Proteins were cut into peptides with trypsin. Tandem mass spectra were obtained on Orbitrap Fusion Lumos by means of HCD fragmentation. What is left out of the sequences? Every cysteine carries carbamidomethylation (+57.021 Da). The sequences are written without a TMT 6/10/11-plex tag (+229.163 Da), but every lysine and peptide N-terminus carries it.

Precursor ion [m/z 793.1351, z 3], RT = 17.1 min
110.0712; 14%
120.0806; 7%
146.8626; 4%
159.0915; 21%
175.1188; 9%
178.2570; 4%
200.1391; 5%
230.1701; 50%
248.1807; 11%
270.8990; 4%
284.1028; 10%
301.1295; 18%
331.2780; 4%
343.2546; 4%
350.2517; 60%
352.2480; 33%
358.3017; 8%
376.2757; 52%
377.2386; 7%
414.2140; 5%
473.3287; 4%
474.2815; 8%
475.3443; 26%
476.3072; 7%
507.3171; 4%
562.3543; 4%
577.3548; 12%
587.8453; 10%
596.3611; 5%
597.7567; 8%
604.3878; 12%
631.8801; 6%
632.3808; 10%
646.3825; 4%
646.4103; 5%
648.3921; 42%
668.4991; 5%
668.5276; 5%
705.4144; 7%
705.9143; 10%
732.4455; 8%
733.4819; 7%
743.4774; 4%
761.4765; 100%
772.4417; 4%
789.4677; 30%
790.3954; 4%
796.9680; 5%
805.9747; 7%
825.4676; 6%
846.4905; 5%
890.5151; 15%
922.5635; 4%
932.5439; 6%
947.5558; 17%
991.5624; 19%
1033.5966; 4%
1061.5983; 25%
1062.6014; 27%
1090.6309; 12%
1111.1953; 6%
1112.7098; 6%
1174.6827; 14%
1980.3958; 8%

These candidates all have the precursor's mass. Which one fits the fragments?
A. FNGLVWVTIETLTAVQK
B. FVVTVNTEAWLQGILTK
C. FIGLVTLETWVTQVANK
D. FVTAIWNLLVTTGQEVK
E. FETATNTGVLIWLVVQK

Choose D, FVTAIWNLLVTTGQEVK. Ion types: b and y; matched: 2 for A, 4 for B, 4 for C, 16 for D and 2 for E.

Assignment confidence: confident
What each peak is: 120.0806 [immonium F], 159.0915 [immonium W], 230.1701 [intact tag], 301.1295 [internal WN], 376.2757 [y1], 377.2386 [b1], 414.2140 [internal IWN], 475.3443 [y2], 476.3072 [b2], 577.3548 [b3], 604.3878 [y3], 648.3921 [b4], 732.4455 [y4], 733.4819 [a5], 761.4765 [b5], 772.4417 [y5-NH3], 789.4677 [y5], 890.5151 [y6], 947.5558 [b6], 991.5624 [y7], 1033.5966 [a7], 1061.5983 [b7], 1062.6014 [b7 isotope], 1090.6309 [y8], 1174.6827 [b8]